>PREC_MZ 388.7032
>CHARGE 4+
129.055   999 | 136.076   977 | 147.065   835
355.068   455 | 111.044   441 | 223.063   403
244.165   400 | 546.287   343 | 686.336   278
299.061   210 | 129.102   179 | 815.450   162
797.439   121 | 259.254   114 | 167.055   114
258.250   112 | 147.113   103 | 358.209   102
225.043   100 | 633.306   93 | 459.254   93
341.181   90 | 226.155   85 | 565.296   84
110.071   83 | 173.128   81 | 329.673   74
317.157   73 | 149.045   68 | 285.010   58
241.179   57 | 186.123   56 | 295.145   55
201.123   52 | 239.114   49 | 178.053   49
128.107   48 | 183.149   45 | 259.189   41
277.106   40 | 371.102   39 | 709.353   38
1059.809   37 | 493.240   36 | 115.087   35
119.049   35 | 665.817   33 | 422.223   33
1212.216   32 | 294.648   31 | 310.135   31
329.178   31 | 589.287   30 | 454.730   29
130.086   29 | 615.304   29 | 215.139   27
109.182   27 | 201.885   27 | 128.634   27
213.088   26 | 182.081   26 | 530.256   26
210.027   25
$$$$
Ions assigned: 110.071 is immonium H; 129.102 is y1-H2O; 130.086 is y1-NH3; 136.076 is immonium Y; 147.113 is y1; 173.128 is a2; 201.123 is b2; 226.155 is y2-H2O; 244.165 is y2; 317.157 is b6^2; 341.181 is y3-NH3; 358.209 is y3; 422.223 is b8^2; 459.254 is y4; 546.287 is y5; 615.304 is b6-H2O; 633.306 is b6; 709.353 is y6
What it could be:
1) VTGHHTPLYSTNPK: very high
Modified residues: none
Chemical formula: C69H106N20O21
Monoisotopic mass: 1550.7841 Da
Explained intensity: 34%
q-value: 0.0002
Protein match: chitinase (SAMN05444388_102313, A0A1M5IZ07)
Protein positions: 214-227
Species: Flavobacterium johnsoniae
Measured neutral mass: 1550.784 Da
Residues whose order the peaks leave open: V1-T2, G3-T6, P7-L8

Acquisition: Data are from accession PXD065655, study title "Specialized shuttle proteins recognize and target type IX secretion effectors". The sample was prepared from Flavobacterium johnsoniae. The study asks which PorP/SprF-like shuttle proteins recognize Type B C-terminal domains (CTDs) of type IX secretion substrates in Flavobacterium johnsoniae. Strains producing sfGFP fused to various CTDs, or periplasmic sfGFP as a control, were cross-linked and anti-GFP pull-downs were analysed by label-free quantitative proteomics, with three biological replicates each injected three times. Experimental condition: strain: CJ1827 (streptomycin-resistant derivative of ATCC 17061); material: cell lysate; medium: Casitone Yeast Extract (CYE); extract: anti-GFP co-immunoprecipitation after DSSO cross-linking. The protein sample was treated with trypsin for digestion. Data were collected on Q Exactive Plus. Peaks come from MaxQuant's processed lists, in which most multiply charged fragments are given as 1+.